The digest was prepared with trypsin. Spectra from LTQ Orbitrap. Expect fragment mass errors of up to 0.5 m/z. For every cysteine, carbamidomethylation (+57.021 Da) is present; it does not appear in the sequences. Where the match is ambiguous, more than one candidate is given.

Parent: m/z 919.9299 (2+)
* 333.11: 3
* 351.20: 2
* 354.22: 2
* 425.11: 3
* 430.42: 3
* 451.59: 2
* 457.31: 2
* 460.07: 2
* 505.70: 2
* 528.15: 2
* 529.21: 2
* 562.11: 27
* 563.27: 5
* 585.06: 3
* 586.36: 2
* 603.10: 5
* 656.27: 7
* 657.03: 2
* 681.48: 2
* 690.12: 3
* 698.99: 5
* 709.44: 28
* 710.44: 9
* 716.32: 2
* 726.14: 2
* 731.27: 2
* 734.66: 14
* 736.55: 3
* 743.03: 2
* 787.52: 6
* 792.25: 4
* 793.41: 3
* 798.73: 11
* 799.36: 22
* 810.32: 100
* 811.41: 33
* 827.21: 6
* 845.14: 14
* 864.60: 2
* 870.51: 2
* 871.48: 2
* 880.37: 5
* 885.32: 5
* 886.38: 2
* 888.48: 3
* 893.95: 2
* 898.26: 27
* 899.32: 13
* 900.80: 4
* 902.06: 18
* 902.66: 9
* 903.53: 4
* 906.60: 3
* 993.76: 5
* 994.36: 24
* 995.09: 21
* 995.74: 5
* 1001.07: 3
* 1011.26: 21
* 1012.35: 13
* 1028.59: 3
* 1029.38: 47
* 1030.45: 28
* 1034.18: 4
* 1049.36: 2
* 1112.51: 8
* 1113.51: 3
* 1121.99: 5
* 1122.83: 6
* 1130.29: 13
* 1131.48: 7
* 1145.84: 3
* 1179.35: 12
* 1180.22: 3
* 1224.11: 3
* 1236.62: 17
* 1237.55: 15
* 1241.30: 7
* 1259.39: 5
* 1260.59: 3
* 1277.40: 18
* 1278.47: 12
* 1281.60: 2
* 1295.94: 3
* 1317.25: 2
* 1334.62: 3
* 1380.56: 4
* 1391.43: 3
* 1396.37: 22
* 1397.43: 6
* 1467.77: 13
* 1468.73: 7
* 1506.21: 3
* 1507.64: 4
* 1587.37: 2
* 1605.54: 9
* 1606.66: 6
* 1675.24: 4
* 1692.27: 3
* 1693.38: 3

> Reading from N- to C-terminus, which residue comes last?
The residue is lysine (K).

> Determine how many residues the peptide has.
18 residues.

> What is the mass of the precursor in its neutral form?
1837.845 Da, the result of (m/z minus 1.00728) times 2.

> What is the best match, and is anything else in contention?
{"EIEACGGQAITFGGDVSK": "99%"}

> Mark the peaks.
810.32: y8, 1029.38: b10, 811.41: y8 M+1, 709.44: y7, 1030.45: b10 M+1, 562.11: y6, 898.26: b9-H2O, 994.36: y10, 799.36: y16^2, 1396.37: y14, 1011.26: b10-H2O, 1277.40: b12, 1236.62: y13, 1237.55: y13 M+1, 845.14: b8, 734.66: y15^2, 1467.77: y15, 1130.29: b11, 899.32: b9-H2O M+1, 1179.35: y12, 1278.47: b12 M+1, 1605.54: b16, 710.44: y7 M+1, 1468.73: y15 M+1, 1131.48: b11 M+1, 1606.66: b16 M+1, 1397.43: y14 M+1, 827.21: b8-H2O, 603.10: b5, 1259.39: b12-H2O, 563.27: y6 M+1, 792.25: y8-H2O, 425.11: b4-H2O, 1391.43: b14, 1260.59: b12-H2O M+1, 333.11: y3, 585.06: b5-H2O, 1334.62: b13, 1180.22: y12 M+1

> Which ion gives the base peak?
The signal at m/z 810.32 corresponds to y8, namely the last 8 residues (TFGGDVSK), charge 1+.